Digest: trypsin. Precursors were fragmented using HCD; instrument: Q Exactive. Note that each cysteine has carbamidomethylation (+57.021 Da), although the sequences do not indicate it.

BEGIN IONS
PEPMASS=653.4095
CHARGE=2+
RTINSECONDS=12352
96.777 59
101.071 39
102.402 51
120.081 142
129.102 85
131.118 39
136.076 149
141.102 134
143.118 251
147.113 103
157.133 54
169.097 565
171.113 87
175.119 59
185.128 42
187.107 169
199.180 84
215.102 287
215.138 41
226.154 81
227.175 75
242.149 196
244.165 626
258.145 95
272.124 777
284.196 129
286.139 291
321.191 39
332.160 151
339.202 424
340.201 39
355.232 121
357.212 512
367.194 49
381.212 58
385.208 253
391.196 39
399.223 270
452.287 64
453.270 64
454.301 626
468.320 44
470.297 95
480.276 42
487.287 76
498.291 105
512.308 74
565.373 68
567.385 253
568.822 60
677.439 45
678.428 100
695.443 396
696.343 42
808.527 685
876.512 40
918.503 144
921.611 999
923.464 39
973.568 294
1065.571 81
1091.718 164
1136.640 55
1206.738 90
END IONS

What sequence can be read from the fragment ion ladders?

A neutral mass of 1304.804 Da follows from the precursor at m/z 653.4095 with charge 2+.

The y series is read from the C-terminus and starts from water plus a proton (19.018):
y1 147.113: +128.095 = K
y2 244.165: +97.052 = P
y4 454.301: +210.136 = a gap that fits L/I + P (order open)
y5 567.385: +113.084 = L/I
y6 695.443: +128.058 = Q
y7 808.527: +113.084 = L/I
y8 921.611: +113.084 = L/I
y10 1091.718: +170.107 = a gap that fits A + V, or G + L/I (order open)
y11 1206.738: +115.020 = D
How far from the last y ion to MH+? 99.07 = V

The b series goes from the N-terminus, and its starting value is a proton (1.007):
b2 215.102: +214.095 = a gap that fits D + V (order open)
b3 272.124: +57.022 = G
b4 385.208: +113.084 = L/I
b5 498.291: +113.083 = L/I

Result: VDGLLLQL<210.136>PK, incomplete where a mass is shown. Each L may be isoleucine.

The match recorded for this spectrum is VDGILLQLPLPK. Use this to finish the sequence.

PL accounts for the 210.136 gap (calc. 210.137).
Whole peptide: calculated 1304.807 Da, measured 1304.804.

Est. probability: 99%
Ion assignments: Q immonium (101.071), y1-H2O (129.102), int. GI-CO (143.118), y1 (147.113), int. GI (171.113), a2 (187.107), int. IL-CO (199.180), b2 (215.102), y2-H2O (226.154), int. IL (227.175), int. LQ (242.149), y2 (244.165), b3 (272.124), int. GIL (284.196), int. DGI (286.139), int. QLP (339.202), int. LLQ (355.232), a4 (357.212), b4-H2O (367.194), b4 (385.208), int. DGIL (399.223), int. LQLP (452.287), y4 (454.301), int. ILLQ (468.320), a5 (470.297), b5-H2O (480.276), b5 (498.291), y5 (567.385), y6 (695.443), y7 (808.527), y8 (921.611), y10 (1091.718), y11 (1206.738)